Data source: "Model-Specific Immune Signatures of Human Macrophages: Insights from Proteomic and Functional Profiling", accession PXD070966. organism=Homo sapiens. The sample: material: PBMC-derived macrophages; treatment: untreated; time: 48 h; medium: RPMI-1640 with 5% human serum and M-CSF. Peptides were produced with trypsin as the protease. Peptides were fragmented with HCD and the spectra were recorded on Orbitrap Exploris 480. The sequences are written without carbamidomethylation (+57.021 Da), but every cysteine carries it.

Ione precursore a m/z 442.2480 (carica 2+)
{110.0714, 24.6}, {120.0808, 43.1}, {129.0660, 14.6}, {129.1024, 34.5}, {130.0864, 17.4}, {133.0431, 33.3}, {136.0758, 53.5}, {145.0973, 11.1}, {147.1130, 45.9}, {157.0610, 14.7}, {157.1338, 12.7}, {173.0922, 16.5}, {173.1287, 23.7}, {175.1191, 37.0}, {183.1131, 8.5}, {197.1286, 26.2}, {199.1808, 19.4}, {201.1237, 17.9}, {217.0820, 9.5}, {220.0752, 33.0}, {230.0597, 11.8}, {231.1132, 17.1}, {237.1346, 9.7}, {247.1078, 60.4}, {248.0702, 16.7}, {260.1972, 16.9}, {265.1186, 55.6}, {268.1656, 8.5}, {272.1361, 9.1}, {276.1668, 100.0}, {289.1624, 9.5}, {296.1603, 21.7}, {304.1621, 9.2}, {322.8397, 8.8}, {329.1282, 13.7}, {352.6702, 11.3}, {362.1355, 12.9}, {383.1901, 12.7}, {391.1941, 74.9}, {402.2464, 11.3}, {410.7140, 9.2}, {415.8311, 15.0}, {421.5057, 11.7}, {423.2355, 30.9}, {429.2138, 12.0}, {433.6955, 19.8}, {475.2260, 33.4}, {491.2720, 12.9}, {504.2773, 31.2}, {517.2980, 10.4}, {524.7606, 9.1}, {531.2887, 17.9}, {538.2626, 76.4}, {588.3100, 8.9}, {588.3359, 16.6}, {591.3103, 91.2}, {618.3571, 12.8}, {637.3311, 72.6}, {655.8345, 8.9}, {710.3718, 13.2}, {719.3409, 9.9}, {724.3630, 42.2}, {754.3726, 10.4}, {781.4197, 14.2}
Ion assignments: 147.1130 [y1 +K], 260.1972 [y2 +L], 517.2980 [y4 +EQ], 588.3359 [y5 +A], 296.1603 [b3 +(-17.03)-QAL], 129.1024 [y1-H2O], 130.0864 [y1-NH3], 268.1656 [a3]
Possible identities:
* (-17.03)-QALAEQLK - 0.90
Monoisotopic mass: 882.4811 Da | Bonds covered: 4 of 7 | Protein's organism: Homo sapiens | Stretches of unproven order: Q1-L3, E5-Q6
Probable co-eluting peptide: CSVDFTR, 2+, precursor 442.70. Ions: 175.1191 [y1], 248.0702 [b2], 276.1668 [y2], 423.2355 [y3], 538.2626 [y4], 637.3311 [y5], 724.3630 [y6]